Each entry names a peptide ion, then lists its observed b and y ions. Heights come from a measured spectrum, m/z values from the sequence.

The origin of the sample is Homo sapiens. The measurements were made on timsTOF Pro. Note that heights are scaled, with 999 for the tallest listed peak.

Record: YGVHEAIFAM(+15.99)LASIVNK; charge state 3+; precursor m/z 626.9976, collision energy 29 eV
261.156 (I=757) y2
360.224 (I=882) y3
446.252 (I=999) y8++
459.229 (I=456) b8++
473.308 (I=427) y4
494.748 (I=659) b9++
560.340 (I=766) y5
568.266 (I=795) b10++
586.262 (I=475) b5
624.808 (I=543) b11++
631.377 (I=970) y6
657.299 (I=669) b6
703.842 (I=582) b13++
744.461 (I=882) y7
760.384 (I=485) b14++
770.383 (I=669) b7
891.497 (I=262) y8
917.452 (I=427) b8
962.534 (I=301) y9
988.489 (I=854) b9
1135.524 (I=97) b10

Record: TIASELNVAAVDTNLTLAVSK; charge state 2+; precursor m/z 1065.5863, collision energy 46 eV
215.139 (I=908) b2
286.176 (I=472) b3
333.213 (I=481) y3
404.250 (I=400) y4
502.251 (I=527) b5
615.335 (I=663) b6
618.382 (I=236) y6
729.378 (I=309) b7
731.466 (I=245) y7
828.446 (I=481) b8
899.483 (I=245) b9
946.557 (I=191) y9
970.520 (I=436) b10
1061.584 (I=999) y10
1069.589 (I=254) b11
1231.689 (I=481) y12
1302.726 (I=309) y13

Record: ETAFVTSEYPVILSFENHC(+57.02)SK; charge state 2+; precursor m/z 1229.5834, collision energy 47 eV
449.203 (I=856) b4
645.277 (I=349) y5
736.351 (I=222) b7
1008.420 (I=396) y8
1234.589 (I=999) y10
1430.710 (I=682) y12

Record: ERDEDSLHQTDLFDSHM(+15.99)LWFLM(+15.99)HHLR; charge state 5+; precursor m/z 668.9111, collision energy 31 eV
281.664 (I=396) y4++
288.203 (I=324) y2
411.724 (I=999) y6++
425.262 (I=253) y3
485.258 (I=474) y7++
491.715 (I=460) b8++
555.744 (I=292) b9++
562.321 (I=610) y4
578.298 (I=298) y8++
634.840 (I=460) y9++
645.247 (I=331) b5
663.781 (I=162) b11++
708.357 (I=311) y10++
709.356 (I=363) y5
720.323 (I=681) b12++
732.279 (I=266) b6
822.440 (I=182) y6
845.364 (I=162) b7
851.371 (I=389) b14++
982.422 (I=285) b8

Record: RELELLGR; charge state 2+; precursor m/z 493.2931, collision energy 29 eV
286.151 (I=516) b2
345.224 (I=450) y3
399.235 (I=524) b3
458.309 (I=591) y4
528.278 (I=691) b4
587.351 (I=391) y5
641.362 (I=999) b5
700.435 (I=949) y6
754.446 (I=458) b6
811.467 (I=83) b7
829.478 (I=275) y7

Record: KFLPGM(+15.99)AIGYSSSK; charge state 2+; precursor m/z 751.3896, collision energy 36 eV
276.171 (I=374) b2
321.177 (I=500) y3
389.255 (I=999) b3
408.209 (I=176) y4
486.307 (I=92) b4
543.329 (I=143) b5
628.294 (I=180) y6
741.378 (I=88) y7
761.401 (I=273) b7
812.415 (I=155) y8
874.486 (I=290) b8
931.507 (I=214) b9
1016.472 (I=88) y10
1113.525 (I=248) y11
1226.609 (I=231) y12
1373.677 (I=88) y13

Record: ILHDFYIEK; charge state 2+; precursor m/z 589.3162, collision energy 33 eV
276.155 (I=310) y2
364.234 (I=887) b3
389.239 (I=887) y3
479.261 (I=267) b4
552.303 (I=448) y4
626.330 (I=594) b5
699.371 (I=448) y5
789.393 (I=301) b6
814.398 (I=999) y6
902.477 (I=629) b7
951.457 (I=431) y7
1031.520 (I=86) b8
1064.541 (I=568) y8